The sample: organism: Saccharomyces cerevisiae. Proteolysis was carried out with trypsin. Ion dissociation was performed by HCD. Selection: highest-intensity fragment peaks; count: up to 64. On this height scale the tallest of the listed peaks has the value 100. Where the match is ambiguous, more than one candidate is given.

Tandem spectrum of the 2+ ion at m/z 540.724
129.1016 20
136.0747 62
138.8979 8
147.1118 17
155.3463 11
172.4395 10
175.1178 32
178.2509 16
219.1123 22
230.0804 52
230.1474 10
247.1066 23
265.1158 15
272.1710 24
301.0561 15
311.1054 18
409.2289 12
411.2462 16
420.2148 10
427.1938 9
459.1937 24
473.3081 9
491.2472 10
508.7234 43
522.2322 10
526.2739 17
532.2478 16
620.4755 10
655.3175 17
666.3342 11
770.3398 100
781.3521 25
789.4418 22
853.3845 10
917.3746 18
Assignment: YM(+15.99)DEDVHR (0.99)
Mods: oxidation on M2 | Monoisotopic mass: 1079.4342 Da | Observed mass: 1079.433 Da
Peaks accounted for:
| m/z | ion |
|---|---|
| 770.3398 | y6 |
| 136.0747 | imm Y |
| 508.7234 | p-CH4SO²⁺ |
| 175.1178 | y1 |
| 459.1937 | y7²⁺ |
| 247.1066 | b2-CH4SO |
| 917.3746 | y7 |
| 311.1054 | b2 |
| 526.2739 | y4 |
| 655.3175 | y5 |
| 411.2462 | y3 |
| 853.3845 | y7-CH4SO |
| 427.1938 | y7-CH4SO²⁺ |